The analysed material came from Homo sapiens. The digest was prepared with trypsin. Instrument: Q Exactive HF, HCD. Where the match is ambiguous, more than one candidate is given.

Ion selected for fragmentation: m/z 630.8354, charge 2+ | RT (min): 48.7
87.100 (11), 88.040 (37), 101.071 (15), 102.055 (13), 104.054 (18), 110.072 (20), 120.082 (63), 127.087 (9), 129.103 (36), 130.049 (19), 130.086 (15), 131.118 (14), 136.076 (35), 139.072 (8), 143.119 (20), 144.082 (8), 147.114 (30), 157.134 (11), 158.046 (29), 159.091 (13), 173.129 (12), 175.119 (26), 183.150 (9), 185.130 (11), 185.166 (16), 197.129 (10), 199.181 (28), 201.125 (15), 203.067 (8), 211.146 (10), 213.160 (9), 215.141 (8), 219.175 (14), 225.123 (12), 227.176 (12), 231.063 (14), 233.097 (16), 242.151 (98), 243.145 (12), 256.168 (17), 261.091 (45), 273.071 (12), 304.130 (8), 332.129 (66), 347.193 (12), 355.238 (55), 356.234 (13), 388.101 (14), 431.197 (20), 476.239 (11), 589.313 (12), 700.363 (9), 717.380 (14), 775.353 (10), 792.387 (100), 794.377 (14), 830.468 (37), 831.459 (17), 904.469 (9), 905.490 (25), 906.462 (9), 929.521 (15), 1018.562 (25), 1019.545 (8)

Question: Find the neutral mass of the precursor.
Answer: It is 1259.656 Da, since (m/z − 1.00728) × 2 gives that value.

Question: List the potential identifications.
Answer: [Formyl]-TMAVLQIEAEK - fairly high, 85%; else other - very low, 15%

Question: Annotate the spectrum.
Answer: Imm-Q (101.071), a1 (102.055), Imm-M (104.054), y1-H2O (129.103), b1 (130.049), y1-NH3 (130.086), y1 (147.114), a2 (233.097), b2 (261.091), a3 (304.130), b3 (332.129), y3 (347.193), int. LQI (355.238), b4 (431.197), y4 (476.239), y5 (589.313), y6-NH3 (700.363), y6 (717.380), y7 (830.468), y8 (929.521)